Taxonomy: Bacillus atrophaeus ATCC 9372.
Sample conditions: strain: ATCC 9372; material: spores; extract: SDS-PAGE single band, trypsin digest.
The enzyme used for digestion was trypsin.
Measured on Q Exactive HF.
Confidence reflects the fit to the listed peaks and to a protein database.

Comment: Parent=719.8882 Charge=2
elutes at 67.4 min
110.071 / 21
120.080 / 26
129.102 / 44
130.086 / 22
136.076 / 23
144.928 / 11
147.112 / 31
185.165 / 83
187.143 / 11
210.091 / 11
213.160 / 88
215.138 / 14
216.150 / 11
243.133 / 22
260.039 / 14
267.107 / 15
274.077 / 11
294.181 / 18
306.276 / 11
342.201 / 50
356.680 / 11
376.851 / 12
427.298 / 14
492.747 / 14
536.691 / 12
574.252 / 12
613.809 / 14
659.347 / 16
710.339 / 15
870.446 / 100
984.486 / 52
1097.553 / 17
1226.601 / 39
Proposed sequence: VLEINPNHEVFK
Reliability: 0.99
Modifications: none | Precursor mass error: +0.2 ppm | Matched intensity: 77% | From protein: Chaperone protein HtpG (htpG, A0ABN3ZK14) | Protein positions: 568-579 | Observed mass: 1437.762 Da | Residues the ladder does not order: V1-L2, P6-N7, H8-V10
Explained peaks: 110.071 [imm. H], 120.080 [imm. F], 129.102 [y1-18], 130.086 [y1-17], 147.112 [y1], 185.165 [a2], 213.160 [b2], 215.138 [internal-LE-28], 243.133 [internal-LE], 267.107 [internal-HE], 294.181 [y2], 342.201 [b3], 492.747 [y8^2], 613.809 [y10^2], 659.347 [y5], 870.446 [y7], 984.486 [y8], 1226.601 [y10]